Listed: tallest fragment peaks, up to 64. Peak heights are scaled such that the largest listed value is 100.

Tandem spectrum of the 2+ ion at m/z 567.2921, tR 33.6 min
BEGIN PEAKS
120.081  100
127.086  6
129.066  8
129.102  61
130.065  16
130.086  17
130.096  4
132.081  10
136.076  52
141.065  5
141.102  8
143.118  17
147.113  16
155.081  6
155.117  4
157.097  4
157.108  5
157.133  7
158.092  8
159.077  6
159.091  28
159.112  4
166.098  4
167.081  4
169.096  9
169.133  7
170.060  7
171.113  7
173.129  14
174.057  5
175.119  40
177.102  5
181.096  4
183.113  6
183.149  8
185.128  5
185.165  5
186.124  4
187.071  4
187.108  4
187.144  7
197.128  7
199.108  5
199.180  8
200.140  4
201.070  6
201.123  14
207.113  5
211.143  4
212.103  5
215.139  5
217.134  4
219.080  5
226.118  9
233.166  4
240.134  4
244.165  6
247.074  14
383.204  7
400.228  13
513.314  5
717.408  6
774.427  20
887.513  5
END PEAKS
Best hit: MDLGGFLPQR
Certainty: confident
PTMs: none; Formula: C50H80N14O14S; Monoisotopic mass: 1132.5699 Da; Matched intensity: 32%; Cleavages seen: 6 of 9; Neutral mass: 1132.570 Da
Explained peaks:
BEGIN PEAKS
120.081  100 imm. F
127.086  6 unknown
129.066  8 unknown
129.102  61 unknown
130.065  16 unknown
130.086  17 unknown
130.096  4 unknown
132.081  10 unknown
136.076  52 unknown
141.065  5 unknown
141.102  8 unknown
143.118  17 unknown
147.113  16 unknown
155.081  6 unknown
155.117  4 unknown
157.097  4 unknown
157.108  5 y1-H2O
157.133  7 unknown
158.092  8 y1-NH3
159.077  6 unknown
159.091  28 unknown
159.112  4 unknown
166.098  4 unknown
167.081  4 unknown
169.096  9 unknown
169.133  7 unknown
170.060  7 unknown
171.113  7 unknown
173.129  14 unknown
174.057  5 unknown
175.119  40 y1
177.102  5 unknown
181.096  4 unknown
183.113  6 unknown
183.149  8 unknown
185.128  5 unknown
185.165  5 unknown
186.124  4 unknown
187.071  4 unknown
187.108  4 unknown
187.144  7 unknown
197.128  7 unknown
199.108  5 unknown
199.180  8 unknown
200.140  4 unknown
201.070  6 unknown
201.123  14 unknown
207.113  5 unknown
211.143  4 unknown
212.103  5 unknown
215.139  5 unknown
217.134  4 unknown
219.080  5 a2
226.118  9 unknown
233.166  4 unknown
240.134  4 unknown
244.165  6 unknown
247.074  14 b2
383.204  7 y3-NH3
400.228  13 y3
513.314  5 y4
717.408  6 y6
774.427  20 y7
887.513  5 y8
END PEAKS

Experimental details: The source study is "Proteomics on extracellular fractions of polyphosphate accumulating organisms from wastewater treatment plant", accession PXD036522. Conditions of this sample: organism: polyphosphate accumulating organism enrichment (Ca. Accumulibacter, Dechloromonas); material: extracellular polymeric substances of enrichment biomass; treatment: 13C-acetate labelling; medium: mineral medium with acetate and yeast extract; setting: anaerobic-aerobic sequencing batch reactor, end of aerobic phase; extract: alkaline EPS extraction (0.1 M NaOH, 80 °C). Proteins were proteolysed with trypsin. Recorded with HCD fragmentation (instrument: Q Exactive).